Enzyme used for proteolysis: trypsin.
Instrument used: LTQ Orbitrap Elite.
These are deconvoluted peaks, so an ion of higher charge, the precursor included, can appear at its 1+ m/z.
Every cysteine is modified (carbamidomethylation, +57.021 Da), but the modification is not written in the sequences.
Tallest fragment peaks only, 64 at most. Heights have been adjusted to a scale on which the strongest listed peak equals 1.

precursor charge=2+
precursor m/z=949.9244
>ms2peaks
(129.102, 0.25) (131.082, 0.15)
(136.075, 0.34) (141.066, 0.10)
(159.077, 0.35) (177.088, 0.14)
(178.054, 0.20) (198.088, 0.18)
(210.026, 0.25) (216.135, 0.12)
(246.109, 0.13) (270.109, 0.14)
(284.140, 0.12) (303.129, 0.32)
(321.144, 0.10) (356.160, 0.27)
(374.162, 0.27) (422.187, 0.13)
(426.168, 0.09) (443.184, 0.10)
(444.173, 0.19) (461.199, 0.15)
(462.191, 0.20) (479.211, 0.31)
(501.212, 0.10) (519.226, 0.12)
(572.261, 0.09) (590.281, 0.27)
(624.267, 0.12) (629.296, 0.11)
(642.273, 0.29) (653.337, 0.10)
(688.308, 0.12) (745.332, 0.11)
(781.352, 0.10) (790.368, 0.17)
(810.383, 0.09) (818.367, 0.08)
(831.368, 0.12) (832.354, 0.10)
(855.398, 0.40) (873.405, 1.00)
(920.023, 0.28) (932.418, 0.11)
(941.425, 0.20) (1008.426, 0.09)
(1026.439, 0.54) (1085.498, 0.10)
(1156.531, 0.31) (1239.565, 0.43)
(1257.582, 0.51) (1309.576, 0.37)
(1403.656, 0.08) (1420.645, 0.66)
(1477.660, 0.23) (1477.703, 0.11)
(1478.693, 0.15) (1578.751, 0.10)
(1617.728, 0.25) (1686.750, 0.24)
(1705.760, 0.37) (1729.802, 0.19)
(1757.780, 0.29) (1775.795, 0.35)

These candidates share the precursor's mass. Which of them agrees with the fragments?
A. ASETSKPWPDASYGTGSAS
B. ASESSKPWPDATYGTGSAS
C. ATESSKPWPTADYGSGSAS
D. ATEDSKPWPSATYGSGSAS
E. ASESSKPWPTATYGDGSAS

ASESSKPWPDATYGTGSAS, candidate B.

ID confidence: very high
Peak annotations: 177.088: y2, 321.144: y4, 422.187: y5, 479.211: y6, 642.273: y7, 1026.439: y11, 1309.576: y13, 159.077: b2, 462.191: b5, 590.281: b6, 873.405: b8, 1085.498: b10, 1156.531: b11, 1257.582: b12, 629.296: b12++, 1420.645: b13, 1477.660: b14, 818.367: b16++, 246.109: y3-H2O, 303.129: y4-H2O, 461.199: y6-H2O, 624.267: y7-H2O, 1008.426: y11-H2O, 141.066: b2-H2O, 270.109: b3-H2O, 444.173: b5-H2O, 572.261: b6-H2O, 855.398: b8-H2O, 1239.565: b12-H2O, 781.352: b15-NH3++, 1617.728: b16-H2O, 1705.760: b17-NH3, 1775.795: b18-H2O, 131.082: a2, 941.425: precursor-NH3++, 216.135: internal SK, 284.140: internal PW, 136.075: imm. Y